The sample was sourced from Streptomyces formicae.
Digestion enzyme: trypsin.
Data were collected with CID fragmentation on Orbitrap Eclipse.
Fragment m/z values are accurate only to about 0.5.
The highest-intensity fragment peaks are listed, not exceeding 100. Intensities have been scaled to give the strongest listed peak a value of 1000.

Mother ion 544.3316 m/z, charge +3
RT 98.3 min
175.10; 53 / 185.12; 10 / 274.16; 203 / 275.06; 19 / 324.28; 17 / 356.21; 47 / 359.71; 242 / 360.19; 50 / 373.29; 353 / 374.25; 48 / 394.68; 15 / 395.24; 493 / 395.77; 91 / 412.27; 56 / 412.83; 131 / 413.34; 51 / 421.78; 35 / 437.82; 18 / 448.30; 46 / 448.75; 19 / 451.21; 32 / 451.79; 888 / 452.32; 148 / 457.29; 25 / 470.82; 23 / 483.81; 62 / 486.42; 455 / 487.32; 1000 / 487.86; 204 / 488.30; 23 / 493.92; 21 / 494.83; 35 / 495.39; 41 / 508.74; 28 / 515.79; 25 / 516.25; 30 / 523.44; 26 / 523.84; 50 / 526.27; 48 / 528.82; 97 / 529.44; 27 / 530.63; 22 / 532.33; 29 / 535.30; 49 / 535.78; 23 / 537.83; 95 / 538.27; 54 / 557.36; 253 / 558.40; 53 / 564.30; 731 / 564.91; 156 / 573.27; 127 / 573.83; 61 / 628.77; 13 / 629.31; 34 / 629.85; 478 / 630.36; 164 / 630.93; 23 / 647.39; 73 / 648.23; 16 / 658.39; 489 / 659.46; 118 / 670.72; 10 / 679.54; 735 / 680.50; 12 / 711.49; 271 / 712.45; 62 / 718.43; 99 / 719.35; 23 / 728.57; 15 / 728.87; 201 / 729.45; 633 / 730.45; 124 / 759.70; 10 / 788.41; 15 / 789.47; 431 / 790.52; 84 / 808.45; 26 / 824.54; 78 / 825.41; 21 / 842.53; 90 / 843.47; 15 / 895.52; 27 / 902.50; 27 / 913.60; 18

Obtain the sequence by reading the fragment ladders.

The precursor sits at m/z 544.3316 with charge 3+, so the neutral mass is 1629.973 Da.

y series, reading in from the C-terminus, initial value water plus a proton (19.018):
y1 175.10: +156.08 = R
y2 274.16: +99.06 = V
y3 373.29: +99.13 = V
y4 486.42: +113.13 = L/I
y5 557.36: +70.94 = A
y6 658.39: +101.03 = T
y7 729.45: +71.06 = A
y8 842.53: +113.08 = L/I
y9 913.60: +71.07 = A
What is left from the last y ion to MH+: 717.38 = a gap, left open

Series: b; read from: N-terminus; start: a proton (1.007):
b? 647.39: +646.38 = possibly R + W, after taking off the terminal +304.21 (order not shown)
b? 718.43: +71.04 = A
b? 789.47: +71.04 = A
b? 902.50: +113.03 = L/I

Partial sequence: (646.38 Da)AALATALVVR. I and L are not distinguished.

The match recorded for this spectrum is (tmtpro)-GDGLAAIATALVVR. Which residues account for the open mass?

The gap of 646.38 is (tmtpro)-GDGL, calculated 646.361.
Total: 1629.974 Da calculated, 1629.973 Da from the precursor.

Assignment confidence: secure, 99%
Annotation:
mz,ion
175.10,y(1)
274.16,y(2)
359.71,b(5)^2+
373.29,y(3)
374.25,y(3) isotope
395.24,b(6)^2+
412.83,y(8)-H2O^2+
421.78,y(8)^2+
451.79,b(7)^2+
457.29,y(9)^2+
486.42,y(4)
487.32,b(8)^2+
516.25,b(3)-H2O
528.82,b(9)-H2O^2+
537.83,b(9)^2+
557.36,y(5)
558.40,y(5) isotope
564.30,b(10)-H2O^2+
573.27,b(10)^2+
629.85,b(11)^2+
647.39,b(4)
648.23,b(4) isotope
658.39,y(6)
659.46,y(6) isotope
679.54,b(12)^2+
711.49,y(7)-H2O
718.43,b(5)
719.35,b(5) isotope
728.87,b(13)^2+
729.45,y(7)
730.45,y(7) isotope
789.47,b(6)
790.52,b(6) isotope
824.54,y(8)-H2O
825.41,y(8)-H2O isotope
842.53,y(8)
843.47,y(8) isotope
902.50,b(7)
913.60,y(9)